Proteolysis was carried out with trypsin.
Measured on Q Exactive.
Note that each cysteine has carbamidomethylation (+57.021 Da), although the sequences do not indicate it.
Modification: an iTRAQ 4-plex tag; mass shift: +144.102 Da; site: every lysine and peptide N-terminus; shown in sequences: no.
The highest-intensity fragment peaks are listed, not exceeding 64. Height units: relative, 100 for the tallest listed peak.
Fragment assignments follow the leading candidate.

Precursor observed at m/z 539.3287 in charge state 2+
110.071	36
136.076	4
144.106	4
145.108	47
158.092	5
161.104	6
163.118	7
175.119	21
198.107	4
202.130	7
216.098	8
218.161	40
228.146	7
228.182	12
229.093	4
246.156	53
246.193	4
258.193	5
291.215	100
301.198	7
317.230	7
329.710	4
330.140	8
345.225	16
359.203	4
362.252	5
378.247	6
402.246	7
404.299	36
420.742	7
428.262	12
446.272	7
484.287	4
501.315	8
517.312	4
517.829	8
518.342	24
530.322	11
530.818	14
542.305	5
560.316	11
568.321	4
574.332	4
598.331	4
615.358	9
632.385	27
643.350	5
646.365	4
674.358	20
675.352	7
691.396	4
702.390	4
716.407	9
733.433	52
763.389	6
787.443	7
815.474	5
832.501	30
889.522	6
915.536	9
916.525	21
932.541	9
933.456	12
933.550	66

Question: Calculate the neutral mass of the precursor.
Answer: Using (m/z − 1.00728) × 2, the mass is 1076.643 Da.

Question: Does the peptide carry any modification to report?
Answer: No, nothing to report.

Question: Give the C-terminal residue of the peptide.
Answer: Lysine (K).

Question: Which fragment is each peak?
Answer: [(145.108, "tag ion"), (216.098, "int TN"), (218.161, "a1"), (229.093, "int NN"), (246.156, "b1"), (291.215, "y1"), (317.230, "a2"), (330.140, "int TNN"), (345.225, "b2"), (404.299, "y2"), (428.262, "b3-H2O"), (446.272, "b3"), (501.315, "y3-NH3"), (518.342, "y3"), (530.322, "precursor-H2O²⁺"), (530.818, "precursor-NH3²⁺"), (542.305, "b4-H2O"), (560.316, "b4"), (615.358, "y4-NH3"), (632.385, "y4"), (646.365, "a5"), (674.358, "b5"), (716.407, "y5-NH3"), (733.433, "y5"), (787.443, "b6"), (815.474, "y6-NH3"), (832.501, "y6")]

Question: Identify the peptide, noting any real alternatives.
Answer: TVTNNLK
Certainty: 99%
Other contenders: none found

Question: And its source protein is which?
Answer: Tropomyosin alpha-1 chain (Tpm1, P58771), residues 199 to 205.

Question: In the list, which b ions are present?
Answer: b1, b2, b3, b4, b5 and b6.

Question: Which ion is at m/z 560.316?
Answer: The ion at m/z 560.316 is b4, corresponding to the first 4 residues (TVTN), charge 1+.

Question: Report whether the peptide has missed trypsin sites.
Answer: Count: 0.